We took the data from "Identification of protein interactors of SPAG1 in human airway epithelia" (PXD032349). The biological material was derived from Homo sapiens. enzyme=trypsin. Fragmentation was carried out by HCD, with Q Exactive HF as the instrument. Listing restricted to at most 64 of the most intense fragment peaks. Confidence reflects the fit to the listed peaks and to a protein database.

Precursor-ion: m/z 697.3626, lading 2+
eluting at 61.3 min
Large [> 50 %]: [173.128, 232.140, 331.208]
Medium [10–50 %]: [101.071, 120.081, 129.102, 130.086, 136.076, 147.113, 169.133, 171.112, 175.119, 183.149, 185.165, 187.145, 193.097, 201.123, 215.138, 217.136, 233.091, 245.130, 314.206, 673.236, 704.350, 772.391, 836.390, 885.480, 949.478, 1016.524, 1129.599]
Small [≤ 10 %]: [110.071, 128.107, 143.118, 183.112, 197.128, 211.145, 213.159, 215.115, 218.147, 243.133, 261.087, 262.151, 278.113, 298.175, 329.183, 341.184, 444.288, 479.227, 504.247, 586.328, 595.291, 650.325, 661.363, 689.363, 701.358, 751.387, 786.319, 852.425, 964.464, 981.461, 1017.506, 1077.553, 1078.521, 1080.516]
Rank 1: TVLMLADQM(ox)ISR
P(correct): 99%
Bond coverage: 7 of 11
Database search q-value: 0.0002
Order not shown by the fragments: T1-V2, A6-D7, Q8-I10
Ion assignments: 101.071 -> Imm-Q | 173.128 -> a(2) | 175.119 -> y(1) | 183.112 -> b(2)-H2O | 201.123 -> b(2) | 262.151 -> y(2) | 314.206 -> b(3) | 586.328 -> y(5)-CH4SO | 650.325 -> y(5) | 701.358 -> y(6)-CH4SO | 772.391 -> y(7)-CH4SO | 836.390 -> y(7) | 885.480 -> y(8)-CH4SO | 949.478 -> y(8) | 1016.524 -> y(9)-CH4SO | 1080.516 -> y(9) | 1129.599 -> y(10)-CH4SO